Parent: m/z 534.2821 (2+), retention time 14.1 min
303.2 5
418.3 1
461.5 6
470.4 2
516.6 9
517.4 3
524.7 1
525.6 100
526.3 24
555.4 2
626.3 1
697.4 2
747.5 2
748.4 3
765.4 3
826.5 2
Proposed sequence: QLEAAHDRK (99%)
Chemical formula: C44H74N16O15; Precursor error: -2.2 ppm; Explained intensity: 73%; Source protein: UPF0603 protein Rv2345 (Rv2345, P9WFJ5); Species: Mycobacterium tuberculosis; Residues the ladder does not order: Q1-L2, R8-K9
What each peak is: {"y2": 303.2, "y3": 418.3, "prec-H2O++": 525.6, "y4": 555.4, "y5": 626.3, "y6": 697.4, "b7-H2O": 747.5, "b7-NH3": 748.4, "b7": 765.4, "y7": 826.5}

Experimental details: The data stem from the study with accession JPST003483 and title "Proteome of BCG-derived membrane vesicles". Sample source (organism): Mycobacterium tuberculosis variant bovis BCG. Sample conditions: strain: BCG; material: membrane vesicles; extract: SDS-PAGE in-gel tryptic digest. Proteins were proteolysed with trypsin. Data were collected on LTQ Orbitrap Velos Pro. Low-resolution MS/MS; allow 0.5 m/z on fragment masses.